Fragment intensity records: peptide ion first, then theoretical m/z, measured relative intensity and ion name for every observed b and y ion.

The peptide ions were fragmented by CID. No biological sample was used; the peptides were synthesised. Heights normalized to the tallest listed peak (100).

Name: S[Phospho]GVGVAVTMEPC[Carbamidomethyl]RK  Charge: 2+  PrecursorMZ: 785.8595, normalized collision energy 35
• 303.214: 3 "y2"
• 324.096: 8 "b3"
• 381.117: 4 "b4"
• 461.218: 2 "y7(2+)"
• 463.245: 2 "y3"
• 480.185: 5 "b5"
• 510.752: 5 "y8(2+)"
• 546.270: 10 "y9(2+)"
• 551.223: 2 "b6"
• 560.297: 76 "y4"
• 595.805: 12 "y10(2+)"
• 624.315: 77 "y11(2+)"
• 650.291: 4 "b7"
• 673.850: 17 "y12(2+)"
• 689.340: 26 "y5"
• 702.360: 100 "y13(2+)"
• 712.807: 5 "b13(2+)"
• 751.339: 2 "b8"
• 820.380: 23 "y6"
• 882.379: 1 "b9"
• 921.428: 65 "y7"
• 1011.422: 7 "b10"
• 1020.497: 26 "y8"
• 1091.534: 47 "y9"
• 1190.602: 2 "y10"
• 1247.624: 7 "y11"
• 1424.606: 2 "b13"

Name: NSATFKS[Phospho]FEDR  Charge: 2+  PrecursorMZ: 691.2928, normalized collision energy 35
• 202.082: 2 "b2"
• 273.119: 5 "b3"
• 290.146: 18 "y2"
• 367.131: 1 "y5(2+)"
• 374.167: 5 "b4"
• 419.188: 3 "y3"
• 482.202: 1 "b8(2+)"
• 504.713: 2 "y7(2+)"
• 521.235: 6 "b5"
• 546.724: 4 "b9(2+)"
• 555.237: 13 "y8(2+)"
• 566.257: 15 "y4"
• 590.755: 15 "y9(2+)"
• 604.237: 3 "b10(2+)"
• 634.271: 100 "y10(2+)"
• 649.330: 14 "b6"
• 733.255: 9 "y5"
• 816.329: 1 "b7"
• 861.350: 5 "y6"
• 963.397: 2 "b8"
• 1008.419: 7 "y7"
• 1092.440: 7 "b9"
• 1109.466: 14 "y8"
• 1180.503: 2 "y9"
• 1207.467: 5 "b10"

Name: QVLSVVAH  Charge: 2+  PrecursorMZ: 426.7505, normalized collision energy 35
• 156.077: 34 "y1"
• 213.129: 2 "y4(2+)"
• 227.114: 43 "y2"
• 228.134: 20 "b2"
• 256.645: 3 "y5(2+)"
• 313.187: 38 "y6(2+)"
• 326.182: 100 "y3"
• 341.218: 9 "b3"
• 362.721: 2 "y7(2+)"
• 512.283: 78 "y5"
• 527.319: 2 "b5"
• 625.367: 46 "y6"
• 626.387: 13 "b6"
• 697.424: 6 "b7"

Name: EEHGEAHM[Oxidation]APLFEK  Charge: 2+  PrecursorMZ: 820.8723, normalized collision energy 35
• 276.155: 3 "y2"
• 395.659: 1 "b7(2+)"
• 396.151: 5 "b3"
• 423.224: 12 "y3"
• 453.173: 3 "b4"
• 504.696: 4 "b9(2+)"
• 536.308: 5 "y4"
• 553.222: 3 "b10(2+)"
• 582.215: 15 "b5"
• 609.764: 5 "b11(2+)"
• 623.300: 11 "y11(2+)"
• 633.361: 48 "y5"
• 653.253: 16 "b6"
• 683.298: 21 "b12(2+)"
• 691.830: 100 "y12(2+)"
• 704.398: 25 "y6"
• 747.820: 39 "b13(2+)"
• 756.351: 25 "y13(2+)"
• 790.311: 19 "b7"
• 851.433: 21 "y7"
• 937.347: 13 "b8"
• 988.492: 36 "y8"
• 1008.384: 32 "b9"
• 1059.529: 32 "y9"
• 1188.572: 9 "y10"
• 1218.521: 13 "b11"
• 1245.593: 25 "y11"
• 1365.589: 13 "b12"
• 1494.632: 5 "b13"

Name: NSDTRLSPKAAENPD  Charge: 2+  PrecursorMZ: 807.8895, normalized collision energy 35
• 231.098: 13 "y2"
• 345.140: 11 "y3"
• 418.157: 6 "b4"
• 421.206: 2 "y8(2+)"
• 474.183: 1 "y4"
• 500.265: 2 "b9(2+)"
• 535.783: 2 "b10(2+)"
• 545.220: 8 "y5"
• 571.302: 3 "b11(2+)"
• 574.258: 11 "b5"
• 599.315: 1 "y11(2+)"
• 616.257: 11 "y6"
• 635.823: 13 "b12(2+)"
• 649.839: 100 "y12(2+)"
• 687.342: 20 "b6"
• 692.844: 96 "b13(2+)"
• 707.352: 12 "y13(2+)"
• 741.371: 19 "b14(2+)"
• 744.352: 33 "y7"
• 750.868: 23 "y14(2+)"
• 774.374: 48 "b7"
• 841.405: 22 "y8"
• 871.427: 4 "b8"
• 928.437: 2 "y9"
• 999.522: 26 "b9"
• 1041.521: 3 "y10"
• 1070.559: 19 "b10"
• 1141.596: 23 "b11"
• 1197.622: 3 "y11"
• 1270.639: 31 "b12"
• 1384.682: 11 "b13"

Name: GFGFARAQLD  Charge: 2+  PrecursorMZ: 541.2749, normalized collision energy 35
• 205.097: 3 "b2"
• 247.129: 7 "y2"
• 262.119: 3 "b3"
• 375.187: 2 "y3"
• 409.187: 4 "b4"
• 410.719: 3 "y7(2+)"
• 418.214: 5 "b8(2+)"
• 439.230: 6 "y8(2+)"
• 446.225: 4 "y4"
• 474.756: 100 "b9(2+)"
• 480.224: 4 "b5"
• 512.764: 24 "y9(2+)"
• 602.326: 4 "y5"
• 636.325: 5 "b6"
• 673.363: 12 "y6"
• 707.362: 4 "b7"
• 820.431: 3 "y7"
• 835.421: 17 "b8"
• 877.453: 11 "y8"
• 948.505: 3 "b9"

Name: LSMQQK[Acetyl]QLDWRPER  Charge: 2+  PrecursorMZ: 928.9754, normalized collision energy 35
• 401.214: 7 "y3"
• 557.782: 1 "b9(2+)"
• 588.281: 8 "b5"
• 699.368: 1 "y10(2+)"
• 743.395: 100 "y5"
• 758.387: 5 "b6"
• 828.917: 2 "y12(2+)"
• 841.920: 2 "b13(2+)"
• 858.422: 3 "y6"
• 886.445: 6 "b7"
• 999.529: 5 "b8"
• 1099.564: 1 "y8"
• 1114.556: 33 "b9"
• 1456.737: 6 "b11"
• 1682.832: 5 "b13"

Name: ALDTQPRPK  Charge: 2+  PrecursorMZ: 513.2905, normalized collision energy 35
• 185.128: 10 "b2"
• 244.166: 8 "y2"
• 249.163: 3 "y4(2+)"
• 300.155: 12 "b3"
• 363.716: 18 "y6(2+)"
• 391.711: 5 "b7(2+)"
• 400.267: 7 "y3"
• 401.203: 12 "b4"
• 421.230: 40 "y7(2+)"
• 440.238: 5 "b8(2+)"
• 477.772: 47 "y8(2+)"
• 497.319: 100 "y4"
• 529.262: 11 "b5"
• 625.378: 11 "y5"
• 626.314: 6 "b6"
• 726.426: 23 "y6"
• 782.416: 14 "b7"
• 841.453: 32 "y7"
• 879.468: 6 "b8"

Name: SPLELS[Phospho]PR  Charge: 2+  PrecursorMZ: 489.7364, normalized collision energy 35
• 175.119: 22 "y1"
• 185.092: 15 "b2"
• 272.172: 100 "y2"
• 276.631: 4 "y4(2+)"
• 298.176: 19 "b3"
• 341.152: 7 "y5(2+)"
• 397.694: 28 "y6(2+)"
• 427.219: 39 "b4"
• 439.170: 30 "y3"
• 446.220: 55 "y7(2+)"
• 540.303: 14 "b5"
• 552.254: 51 "y4"
• 681.297: 32 "y5"
• 707.301: 5 "b6"
• 794.381: 32 "y6"
• 804.354: 3 "b7"

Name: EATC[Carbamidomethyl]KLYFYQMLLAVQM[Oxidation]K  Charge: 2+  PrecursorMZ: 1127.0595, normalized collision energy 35
• 422.207: 13 "y3"
• 462.165: 3 "b4"
• 521.275: 29 "y4"
• 590.260: 10 "b5"
• 592.312: 52 "y5"
• 703.344: 29 "b6"
• 705.396: 45 "y6"
• 774.865: 13 "b12(2+)"
• 775.891: 3 "y12(2+)"
• 818.480: 23 "y7"
• 831.407: 6 "b13(2+)"
• 866.408: 39 "b7"
• 896.480: 13 "y14(2+)"
• 949.521: 32 "y8"
• 976.496: 23 "y15(2+)"
• 980.489: 10 "b16(2+)"
• 1013.476: 100 "b8"
• 1027.020: 23 "y16(2+)"
• 1054.007: 26 "b17(2+)"
• 1062.538: 39 "y17(2+)"
• 1077.579: 48 "y9"
• 1176.539: 48 "b9"
• 1240.643: 42 "y10"
• 1304.598: 13 "b10"
• 1387.711: 58 "y11"
• 1435.638: 10 "b11"
• 1548.723: 23 "b12"
• 1550.775: 77 "y12"
• 1661.807: 29 "b13"
• 1663.859: 42 "y13"
• 1732.844: 19 "b14"
• 1831.912: 29 "b15"
• 1959.971: 6 "b16"